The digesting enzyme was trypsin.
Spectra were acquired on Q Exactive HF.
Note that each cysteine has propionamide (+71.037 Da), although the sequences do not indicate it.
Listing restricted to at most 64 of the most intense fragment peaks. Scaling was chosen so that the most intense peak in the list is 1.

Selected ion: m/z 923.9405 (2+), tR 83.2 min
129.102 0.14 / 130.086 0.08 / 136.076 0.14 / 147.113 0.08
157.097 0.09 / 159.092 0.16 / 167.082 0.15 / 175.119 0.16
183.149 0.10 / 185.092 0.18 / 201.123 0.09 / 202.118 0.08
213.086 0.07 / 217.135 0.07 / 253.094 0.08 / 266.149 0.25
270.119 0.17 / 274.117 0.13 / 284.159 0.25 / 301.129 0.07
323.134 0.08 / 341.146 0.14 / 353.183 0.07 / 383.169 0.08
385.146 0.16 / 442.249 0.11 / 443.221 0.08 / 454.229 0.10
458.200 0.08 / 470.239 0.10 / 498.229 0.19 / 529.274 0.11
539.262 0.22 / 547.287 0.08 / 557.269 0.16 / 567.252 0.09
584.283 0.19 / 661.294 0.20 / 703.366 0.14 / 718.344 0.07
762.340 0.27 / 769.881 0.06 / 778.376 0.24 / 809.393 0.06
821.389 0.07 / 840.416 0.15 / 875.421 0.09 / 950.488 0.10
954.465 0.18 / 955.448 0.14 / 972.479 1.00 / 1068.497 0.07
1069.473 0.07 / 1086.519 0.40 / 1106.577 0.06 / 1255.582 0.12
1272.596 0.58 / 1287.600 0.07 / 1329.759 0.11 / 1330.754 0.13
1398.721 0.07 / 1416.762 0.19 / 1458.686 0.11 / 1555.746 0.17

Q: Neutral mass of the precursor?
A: The expression (m/z − 1.00728) × 2 evaluates to 1845.866 Da.

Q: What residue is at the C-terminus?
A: N, that is, asparagine.

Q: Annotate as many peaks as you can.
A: 270.119: y(2), 385.146: y(3), 498.229: y(4), 661.294: y(5), 762.340: y(6), 972.479: y(8), 1086.519: y(9), 1272.596: y(10), 1458.686: y(12), 1555.746: y(13), 778.376: y(13)++, 253.094: y(2)-NH3, 1255.582: y(10)-NH3, 274.117: b(3)-H2O, 458.200: b(5)-H2O, 557.269: b(6)-H2O, 157.097: internal PS-CO, 167.082: internal PS-H2O, 185.092: internal PS, 266.149: internal PSV-H2O, 284.159: internal PSV, 301.129: internal WN, 470.239: internal PSVW, 584.283: internal PSVWN, 703.366: internal PITYLD, 136.076: immonium Y, 159.092: immonium W

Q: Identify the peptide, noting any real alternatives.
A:
  GSFPSVWNPITYLDHN, very strong, 99%

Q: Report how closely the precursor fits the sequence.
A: m/z (calc) = 923.9416; error = -1.2 ppm.